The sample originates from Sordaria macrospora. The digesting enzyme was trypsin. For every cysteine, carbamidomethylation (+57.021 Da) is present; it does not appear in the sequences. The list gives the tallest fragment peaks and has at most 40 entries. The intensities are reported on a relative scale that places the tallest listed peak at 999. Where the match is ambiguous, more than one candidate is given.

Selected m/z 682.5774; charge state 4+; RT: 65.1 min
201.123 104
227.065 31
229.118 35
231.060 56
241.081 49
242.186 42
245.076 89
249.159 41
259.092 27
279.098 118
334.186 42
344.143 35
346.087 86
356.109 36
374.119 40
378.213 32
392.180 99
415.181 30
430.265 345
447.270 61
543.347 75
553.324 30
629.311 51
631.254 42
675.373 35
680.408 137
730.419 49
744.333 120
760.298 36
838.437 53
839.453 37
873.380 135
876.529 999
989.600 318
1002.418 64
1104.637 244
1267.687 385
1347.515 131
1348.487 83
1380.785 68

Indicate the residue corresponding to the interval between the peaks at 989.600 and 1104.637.
They sit 115.037 apart, and that matches aspartate (D) (residue mass 115.027).

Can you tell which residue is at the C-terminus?
Lysine, K.

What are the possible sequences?
* IKEEEDEEDDDLYDLPVHLPSVK - 0.99

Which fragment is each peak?
201.12	internal DL-CO
227.07	internal ED-H2O
229.12	internal DL
231.06	internal DD
241.08	internal EE-H2O
242.19	b2
245.08	internal ED
259.09	internal EE
279.10	internal YD
334.19	internal PVH
344.14	internal DDL
346.09	internal DDD
356.11	internal EED-H2O
374.12	internal EED
392.18	internal DLY
430.27	y4
447.27	internal LPVH
543.35	y5
629.31	b5
680.41	y6
744.33	b6
873.38	b7
876.53	y8
989.60	y9
1002.42	b8
1104.64	y10
1267.69	y11
1347.52	b11
1380.79	y12

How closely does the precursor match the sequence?
m/z calculated: 682.5775. Resulting error: -0.2 ppm.

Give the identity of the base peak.
At m/z 876.529: y8, corresponding to the last 8 residues (PVHLPSVK), charge 1+.

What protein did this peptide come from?
Uncharacterized protein (SMACR_03397, A0A8S8ZXE4), residues 432 to 454.